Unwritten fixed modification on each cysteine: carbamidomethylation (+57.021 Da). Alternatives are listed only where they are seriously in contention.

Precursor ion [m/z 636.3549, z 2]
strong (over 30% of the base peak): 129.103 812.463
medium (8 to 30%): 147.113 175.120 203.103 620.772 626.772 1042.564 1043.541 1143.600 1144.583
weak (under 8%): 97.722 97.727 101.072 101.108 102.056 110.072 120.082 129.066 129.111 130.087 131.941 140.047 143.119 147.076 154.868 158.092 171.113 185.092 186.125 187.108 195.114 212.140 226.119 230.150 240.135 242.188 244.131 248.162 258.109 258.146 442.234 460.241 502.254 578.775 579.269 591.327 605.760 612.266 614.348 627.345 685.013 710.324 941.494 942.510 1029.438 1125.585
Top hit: KTTEPVEQAIR
Reliability: firm
Alternative assignments: none
Modified residues: none | Chemical formula: C54H94N16O19 | Theoretical neutral mass: 1270.6881 Da | Explained intensity: 30% | Cleavages seen: 4 of 10 | Species: Nematostella vectensis | Residues the ladder does not order: T3-E4, P5-I10
Fragment matches: 101.07: Imm-Q, 101.11: a1, 102.06: Imm-E, 158.09: y1-NH3, 175.12: y1, 212.14: b2-H2O, 230.15: b2, 442.23: b4-H2O, 460.24: b4, 627.35: prec-H2O^2+, 812.46: y7, 1042.56: y9, 1125.59: y10-H2O, 1143.60: y10

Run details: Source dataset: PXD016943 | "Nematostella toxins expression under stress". organism=Nematostella vectensis. The digest was prepared with trypsin. The spectra come from Q Exactive, and fragmentation was by HCD.